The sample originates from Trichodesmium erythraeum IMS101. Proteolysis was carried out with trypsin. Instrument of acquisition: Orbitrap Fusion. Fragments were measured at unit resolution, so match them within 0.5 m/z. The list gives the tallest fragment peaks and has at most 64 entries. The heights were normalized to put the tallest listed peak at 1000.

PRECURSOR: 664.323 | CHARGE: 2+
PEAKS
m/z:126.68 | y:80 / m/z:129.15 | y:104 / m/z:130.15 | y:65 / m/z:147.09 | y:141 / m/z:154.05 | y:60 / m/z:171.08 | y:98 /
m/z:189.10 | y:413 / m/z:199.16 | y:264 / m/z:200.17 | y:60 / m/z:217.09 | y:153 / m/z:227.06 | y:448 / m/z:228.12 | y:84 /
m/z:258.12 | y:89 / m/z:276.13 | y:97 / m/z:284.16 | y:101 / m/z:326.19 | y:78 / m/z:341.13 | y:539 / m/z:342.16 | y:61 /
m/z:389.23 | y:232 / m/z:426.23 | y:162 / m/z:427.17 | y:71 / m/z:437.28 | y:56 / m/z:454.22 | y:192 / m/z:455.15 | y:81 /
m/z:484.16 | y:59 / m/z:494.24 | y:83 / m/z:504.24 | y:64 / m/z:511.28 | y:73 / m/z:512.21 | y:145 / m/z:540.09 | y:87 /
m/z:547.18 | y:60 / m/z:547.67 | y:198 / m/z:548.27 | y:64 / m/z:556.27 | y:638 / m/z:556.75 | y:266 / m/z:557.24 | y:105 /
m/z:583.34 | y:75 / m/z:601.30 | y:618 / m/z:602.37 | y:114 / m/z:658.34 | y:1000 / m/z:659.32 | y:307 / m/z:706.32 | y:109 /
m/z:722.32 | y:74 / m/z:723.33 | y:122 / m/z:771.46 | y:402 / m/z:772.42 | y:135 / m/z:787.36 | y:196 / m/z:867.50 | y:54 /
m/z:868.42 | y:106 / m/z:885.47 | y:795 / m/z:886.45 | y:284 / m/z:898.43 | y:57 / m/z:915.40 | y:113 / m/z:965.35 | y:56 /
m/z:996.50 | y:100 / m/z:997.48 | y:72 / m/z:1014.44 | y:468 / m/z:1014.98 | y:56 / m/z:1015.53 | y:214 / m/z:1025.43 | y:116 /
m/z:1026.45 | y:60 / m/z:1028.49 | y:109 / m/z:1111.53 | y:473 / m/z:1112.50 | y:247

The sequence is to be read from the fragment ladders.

A precursor at m/z 664.323 with charge 2+ means a neutral mass of 1326.631 Da.

Reading from the C-terminal end, the y series starts at water plus a proton (19.018):
y1 147.09: +128.07 = K/Q
y2 276.13: +129.04 = E
y3 389.23: +113.10 = L/I
y4 504.24: +115.01 = D
y5 601.30: +97.06 = P
y6 658.34: +57.04 = G
y7 771.46: +113.12 = L/I
y8 885.47: +114.01 = N
y9 1014.44: +128.97 = E
y10 1111.53: +97.09 = P
Remainder from the last y ion to MH+: 216.11 = perhaps D + T, or E + S (order unknown)

The b ions, taken from the N-terminus, build up from a proton (1.007):
b2 217.09: +216.08 = perhaps D + T, or E + S (order unknown)
b? 557.24: +340.15 = residues left unassigned

Partial sequence: [216.08]PENLGPDLE(K/Q). L is written for L/I.

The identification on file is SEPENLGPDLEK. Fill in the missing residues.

- SE: calculated 216.075, observed 216.08
The peptide's calculated mass is 1326.630 Da.

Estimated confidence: 0.99
Ion assignments:
| m/z | ion |
|---|---|
| 147.09 | y1 |
| 276.13 | y2 |
| 389.23 | y3 |
| 504.24 | y4 |
| 601.30 | y5 |
| 658.34 | y6 |
| 771.46 | y7 |
| 885.47 | y8 |
| 1014.44 | y9 |
| 1111.53 | y10 |
| 556.27 | y10^2+ |
| 217.09 | b2 |
| 557.24 | b5 |
| 129.15 | y1-H2O |
| 258.12 | y2-H2O |
| 583.34 | y5-H2O |
| 867.50 | y8-H2O |
| 868.42 | y8-NH3 |
| 996.50 | y9-H2O |
| 199.16 | b2-H2O |
| 540.09 | b5-NH3 |
| 189.10 | a2 |
| 602.37 | y5 isotope |
| 659.32 | y6 isotope |
| 772.42 | y7 isotope |
| 886.45 | y8 isotope |
| 1112.50 | y10 isotope |